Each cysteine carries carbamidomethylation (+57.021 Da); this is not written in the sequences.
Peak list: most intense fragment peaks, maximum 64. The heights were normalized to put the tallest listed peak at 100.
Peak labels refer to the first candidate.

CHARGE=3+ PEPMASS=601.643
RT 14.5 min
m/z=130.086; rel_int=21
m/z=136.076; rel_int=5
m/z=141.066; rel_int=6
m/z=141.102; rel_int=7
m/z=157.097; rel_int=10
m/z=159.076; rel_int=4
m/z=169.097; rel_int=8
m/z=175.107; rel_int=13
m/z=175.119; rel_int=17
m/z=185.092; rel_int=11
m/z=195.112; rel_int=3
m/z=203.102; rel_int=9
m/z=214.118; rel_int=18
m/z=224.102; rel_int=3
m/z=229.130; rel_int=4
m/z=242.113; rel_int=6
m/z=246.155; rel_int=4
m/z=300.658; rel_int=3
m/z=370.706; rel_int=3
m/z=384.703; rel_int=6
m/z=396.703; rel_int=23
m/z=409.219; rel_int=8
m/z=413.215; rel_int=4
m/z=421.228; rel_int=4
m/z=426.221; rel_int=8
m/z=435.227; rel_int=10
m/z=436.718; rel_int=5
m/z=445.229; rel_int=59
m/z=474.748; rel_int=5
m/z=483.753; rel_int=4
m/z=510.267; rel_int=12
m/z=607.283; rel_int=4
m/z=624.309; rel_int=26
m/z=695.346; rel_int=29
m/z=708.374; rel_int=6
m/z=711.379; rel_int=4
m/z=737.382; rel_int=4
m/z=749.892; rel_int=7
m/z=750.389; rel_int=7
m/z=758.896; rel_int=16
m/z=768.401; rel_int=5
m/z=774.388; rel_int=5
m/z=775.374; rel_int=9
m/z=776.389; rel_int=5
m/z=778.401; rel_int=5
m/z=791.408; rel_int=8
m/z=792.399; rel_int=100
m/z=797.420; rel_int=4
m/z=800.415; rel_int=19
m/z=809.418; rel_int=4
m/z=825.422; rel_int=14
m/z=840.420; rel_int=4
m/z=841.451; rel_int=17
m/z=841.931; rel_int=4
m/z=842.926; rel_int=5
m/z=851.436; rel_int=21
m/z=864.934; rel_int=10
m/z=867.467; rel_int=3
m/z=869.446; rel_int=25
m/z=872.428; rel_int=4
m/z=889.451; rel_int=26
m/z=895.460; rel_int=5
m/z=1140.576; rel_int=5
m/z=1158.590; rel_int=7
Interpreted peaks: nothing assigned
Match: unknown
Neutral mass: 1801.907 Da

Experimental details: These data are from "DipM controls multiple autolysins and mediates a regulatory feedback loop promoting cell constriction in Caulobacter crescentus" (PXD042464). The specimen is from Caulobacter vibrioides. Proteins were proteolysed with trypsin. Instrument and fragmentation method: Q Exactive Plus, HCD.